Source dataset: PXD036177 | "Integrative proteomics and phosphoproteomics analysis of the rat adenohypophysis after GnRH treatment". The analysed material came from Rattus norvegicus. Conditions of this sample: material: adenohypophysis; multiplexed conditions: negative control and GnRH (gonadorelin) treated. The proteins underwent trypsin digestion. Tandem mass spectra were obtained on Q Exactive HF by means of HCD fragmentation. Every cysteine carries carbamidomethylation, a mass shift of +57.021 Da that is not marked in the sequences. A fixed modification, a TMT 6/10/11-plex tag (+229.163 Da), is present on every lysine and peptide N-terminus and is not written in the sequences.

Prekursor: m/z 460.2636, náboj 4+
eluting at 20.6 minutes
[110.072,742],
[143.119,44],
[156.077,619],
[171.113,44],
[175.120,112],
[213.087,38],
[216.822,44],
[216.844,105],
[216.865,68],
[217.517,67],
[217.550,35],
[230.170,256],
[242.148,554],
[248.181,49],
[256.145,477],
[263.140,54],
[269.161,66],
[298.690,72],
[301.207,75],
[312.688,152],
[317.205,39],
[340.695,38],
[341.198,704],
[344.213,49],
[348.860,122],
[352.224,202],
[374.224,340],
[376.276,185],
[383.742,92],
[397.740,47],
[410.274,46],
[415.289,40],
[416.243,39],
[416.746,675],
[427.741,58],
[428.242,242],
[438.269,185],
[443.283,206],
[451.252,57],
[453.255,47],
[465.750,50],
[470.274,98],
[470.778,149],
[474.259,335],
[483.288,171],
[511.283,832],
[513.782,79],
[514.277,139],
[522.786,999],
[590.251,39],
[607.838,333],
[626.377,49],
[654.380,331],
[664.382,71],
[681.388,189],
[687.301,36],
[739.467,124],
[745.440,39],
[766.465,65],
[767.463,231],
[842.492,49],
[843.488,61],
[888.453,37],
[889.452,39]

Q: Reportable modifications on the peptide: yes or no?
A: None.

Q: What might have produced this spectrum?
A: SGHLGLPDEGNRK [near certain]

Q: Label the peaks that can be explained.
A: 522.786 = y_7(2+), 511.283 = b_3, 110.072 = imm. H, 341.198 = b_5(2+), 416.746 = y_5(2+), 256.145 = b_3(2+), 374.224 = b_2, 474.259 = y_6(2+), 607.838 = y_9(2+), 230.170 = intact tag, 352.224 = y_4(2+), 681.388 = b_5, 376.276 = y_1, 483.288 = a_3, 312.688 = b_4(2+), 514.277 = y_7-NH3(2+), 348.860 = y_7(3+), 513.782 = y_7-H2O(2+), 664.382 = y_10(2+), 465.750 = y_6-NH3(2+), 397.740 = b_6(2+), 143.119 = internal-LG-CO, 171.113 = internal-LG, 317.205 = b_1, 213.087 = internal-PD

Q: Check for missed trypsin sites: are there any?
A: Missed after R12; count 1.